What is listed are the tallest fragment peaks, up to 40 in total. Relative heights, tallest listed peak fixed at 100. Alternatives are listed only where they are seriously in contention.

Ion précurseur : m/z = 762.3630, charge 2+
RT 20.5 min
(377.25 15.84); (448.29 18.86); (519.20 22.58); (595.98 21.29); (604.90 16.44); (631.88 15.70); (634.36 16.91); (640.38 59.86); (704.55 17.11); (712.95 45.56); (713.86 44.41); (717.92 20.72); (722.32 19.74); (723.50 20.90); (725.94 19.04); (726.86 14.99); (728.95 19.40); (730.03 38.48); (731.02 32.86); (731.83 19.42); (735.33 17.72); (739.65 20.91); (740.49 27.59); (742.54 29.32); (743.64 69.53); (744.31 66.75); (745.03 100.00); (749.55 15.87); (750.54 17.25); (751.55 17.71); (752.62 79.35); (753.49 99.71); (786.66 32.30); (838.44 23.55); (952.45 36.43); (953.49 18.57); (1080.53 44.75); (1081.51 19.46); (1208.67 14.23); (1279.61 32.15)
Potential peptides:
#1 MIAQQNSTMAATEK (prob. 99%)
Chemical formula: C61H106N18O23S2
Theoretical neutral mass: 1522.7120 Da
Intensity explained: 35%
Bond coverage: 8 of 13
Organism: Chlamydomonas reinhardtii
Neutral mass: 1522.711 Da
Stretches of unproven order: M1-I2, S7-M9, T12-K14
Assignments:
(377.25 15.84) = y3; (448.29 18.86) = y4; (519.20 22.58) = y5; (595.98 21.29) = y11-18^2; (604.90 16.44) = y11^2; (631.88 15.70) = n/a; (634.36 16.91) = n/a; (640.38 59.86) = y12^2; (704.55 17.11) = n/a; (712.95 45.56) = n/a; (713.86 44.41) = n/a; (717.92 20.72) = n/a; (722.32 19.74) = n/a; (723.50 20.90) = n/a; (725.94 19.04) = n/a; (726.86 14.99) = n/a; (728.95 19.40) = n/a; (730.03 38.48) = n/a; (731.02 32.86) = n/a; (731.83 19.42) = n/a; (735.33 17.72) = n/a; (739.65 20.91) = n/a; (740.49 27.59) = n/a; (742.54 29.32) = n/a; (743.64 69.53) = n/a; (744.31 66.75) = n/a; (745.03 100.00) = n/a; (749.55 15.87) = n/a; (750.54 17.25) = n/a; (751.55 17.71) = n/a; (752.62 79.35) = n/a; (753.49 99.71) = precursor-18^2; (786.66 32.30) = n/a; (838.44 23.55) = y8; (952.45 36.43) = y9; (953.49 18.57) = y9+i; (1080.53 44.75) = y10; (1081.51 19.46) = y10+i; (1208.67 14.23) = y11; (1279.61 32.15) = y12

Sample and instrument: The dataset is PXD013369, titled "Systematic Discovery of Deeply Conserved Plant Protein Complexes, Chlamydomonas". The origin of the sample is Chlamydomonas reinhardtii. Sample details: run type: fraction series; material: whole cells; fraction: 50. Proteins were proteolysed with trypsin. For these spectra the fragmentation method was CID. Low-resolution MS/MS; allow 0.5 m/z on fragment masses.